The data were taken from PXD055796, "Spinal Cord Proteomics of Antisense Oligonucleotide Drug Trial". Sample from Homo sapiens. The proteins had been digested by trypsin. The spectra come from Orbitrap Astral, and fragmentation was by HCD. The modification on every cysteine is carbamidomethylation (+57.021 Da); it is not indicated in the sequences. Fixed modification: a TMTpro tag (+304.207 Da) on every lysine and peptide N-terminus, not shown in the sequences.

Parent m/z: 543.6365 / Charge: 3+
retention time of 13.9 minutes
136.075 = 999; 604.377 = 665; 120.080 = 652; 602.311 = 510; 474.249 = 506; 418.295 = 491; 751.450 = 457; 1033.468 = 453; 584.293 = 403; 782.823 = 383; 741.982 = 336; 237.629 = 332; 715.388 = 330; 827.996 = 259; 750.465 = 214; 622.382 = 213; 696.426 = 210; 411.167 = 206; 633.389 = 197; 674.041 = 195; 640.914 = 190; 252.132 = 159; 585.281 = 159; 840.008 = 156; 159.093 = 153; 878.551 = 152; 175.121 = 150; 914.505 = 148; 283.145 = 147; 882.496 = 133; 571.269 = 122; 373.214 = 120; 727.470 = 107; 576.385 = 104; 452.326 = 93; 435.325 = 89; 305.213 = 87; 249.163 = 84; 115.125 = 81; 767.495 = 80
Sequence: LWFYIQPAMR
ID confidence: 0.99
Mods: only the fixed ones | Molecular formula: C73[13C]7H118N16[15N]2O16S | Theoretical neutral mass: 1627.8869 Da | Explained intensity: 55% | Cleavages seen: 7 of 9 | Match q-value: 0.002 | Protein match: Gamma-tubulin complex component 2 (TUBGCP2, Q9BSJ2) | Position in protein: 324-333 | Species: Homo sapiens | Order not shown by the fragments: P7-M9
What each peak is: 175.121 y1 | 474.249 y4 | 237.629 y4++ | 602.311 y5 | 715.388 y6 | 418.295 b1 | 604.377 b2 | 751.450 b3 | 914.505 b4 | 585.281 y5-NH3 | 576.385 a2 | 120.080 imm F | 136.075 imm Y | 159.093 imm W | 305.213 whole tag